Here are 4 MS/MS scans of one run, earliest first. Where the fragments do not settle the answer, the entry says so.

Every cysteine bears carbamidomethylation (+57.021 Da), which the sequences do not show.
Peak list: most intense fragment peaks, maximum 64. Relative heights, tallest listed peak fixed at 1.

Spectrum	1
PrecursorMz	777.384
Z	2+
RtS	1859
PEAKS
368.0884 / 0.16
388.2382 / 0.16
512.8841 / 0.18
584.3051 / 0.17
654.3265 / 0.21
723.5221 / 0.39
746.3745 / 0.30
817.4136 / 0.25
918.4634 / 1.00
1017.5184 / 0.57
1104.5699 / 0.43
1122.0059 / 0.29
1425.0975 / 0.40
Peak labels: y_8+ (746.37), y_9+ (817.41), y_10+ (918.46), y_11+ (1017.52), y_12+ (1104.57)
Best hit: TSNFSVTAAATDVGGR, 0.90
Calculated monoisotopic mass: 1552.7481 Da

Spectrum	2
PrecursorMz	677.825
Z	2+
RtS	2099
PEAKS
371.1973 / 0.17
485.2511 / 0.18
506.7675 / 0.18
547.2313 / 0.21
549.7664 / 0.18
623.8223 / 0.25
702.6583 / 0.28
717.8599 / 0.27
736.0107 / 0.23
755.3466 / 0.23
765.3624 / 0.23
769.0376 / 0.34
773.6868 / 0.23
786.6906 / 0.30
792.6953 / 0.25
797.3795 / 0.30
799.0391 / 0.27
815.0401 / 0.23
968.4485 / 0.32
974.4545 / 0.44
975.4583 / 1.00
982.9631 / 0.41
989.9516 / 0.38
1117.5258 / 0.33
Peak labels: nothing assigned
Best hit: not identified

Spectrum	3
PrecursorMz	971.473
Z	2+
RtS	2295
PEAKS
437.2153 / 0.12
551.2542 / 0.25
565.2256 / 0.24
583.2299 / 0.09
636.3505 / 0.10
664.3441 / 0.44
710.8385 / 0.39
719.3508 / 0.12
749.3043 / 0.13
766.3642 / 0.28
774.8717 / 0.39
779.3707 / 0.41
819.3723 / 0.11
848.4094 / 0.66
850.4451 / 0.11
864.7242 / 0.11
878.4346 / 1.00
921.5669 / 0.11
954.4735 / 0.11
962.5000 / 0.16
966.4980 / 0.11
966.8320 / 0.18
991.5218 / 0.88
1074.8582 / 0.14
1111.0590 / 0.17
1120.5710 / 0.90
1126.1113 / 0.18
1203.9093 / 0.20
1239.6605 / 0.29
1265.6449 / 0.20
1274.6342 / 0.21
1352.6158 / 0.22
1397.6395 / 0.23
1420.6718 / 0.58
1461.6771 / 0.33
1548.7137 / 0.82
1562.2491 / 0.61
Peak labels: nothing assigned
Best hit: no reliable match

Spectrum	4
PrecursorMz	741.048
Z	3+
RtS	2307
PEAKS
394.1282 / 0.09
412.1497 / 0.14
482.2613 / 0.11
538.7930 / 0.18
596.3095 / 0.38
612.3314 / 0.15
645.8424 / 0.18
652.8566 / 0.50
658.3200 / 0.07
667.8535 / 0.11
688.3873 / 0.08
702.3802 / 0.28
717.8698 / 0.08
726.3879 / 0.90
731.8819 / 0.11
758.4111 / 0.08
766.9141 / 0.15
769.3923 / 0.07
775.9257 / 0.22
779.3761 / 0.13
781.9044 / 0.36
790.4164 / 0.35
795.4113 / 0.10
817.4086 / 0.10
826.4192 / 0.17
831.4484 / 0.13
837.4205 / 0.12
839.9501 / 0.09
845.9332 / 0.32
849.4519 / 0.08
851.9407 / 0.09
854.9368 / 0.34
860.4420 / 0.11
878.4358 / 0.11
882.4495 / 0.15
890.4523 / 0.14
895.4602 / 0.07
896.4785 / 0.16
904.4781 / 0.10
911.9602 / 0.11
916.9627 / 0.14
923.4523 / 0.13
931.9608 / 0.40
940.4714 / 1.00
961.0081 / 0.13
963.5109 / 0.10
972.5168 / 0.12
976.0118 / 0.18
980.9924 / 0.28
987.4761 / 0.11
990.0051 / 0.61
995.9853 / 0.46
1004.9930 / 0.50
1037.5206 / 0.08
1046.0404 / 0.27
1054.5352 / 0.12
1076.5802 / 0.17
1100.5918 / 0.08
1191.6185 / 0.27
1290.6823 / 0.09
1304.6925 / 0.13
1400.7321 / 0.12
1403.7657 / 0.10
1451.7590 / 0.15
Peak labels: nothing assigned
Best hit: unidentified

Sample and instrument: Derived from Arabidopsis thaliana. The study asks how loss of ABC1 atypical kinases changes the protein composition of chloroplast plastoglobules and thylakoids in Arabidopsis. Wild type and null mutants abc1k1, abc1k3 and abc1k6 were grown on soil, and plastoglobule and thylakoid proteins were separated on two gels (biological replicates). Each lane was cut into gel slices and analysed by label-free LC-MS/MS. Sample conditions: strain: Col-0; time: 2.5 weeks growth; medium: soil, 16 hour photoperiod. The protein sample was treated with trypsin for digestion. Data were collected on Q Exactive.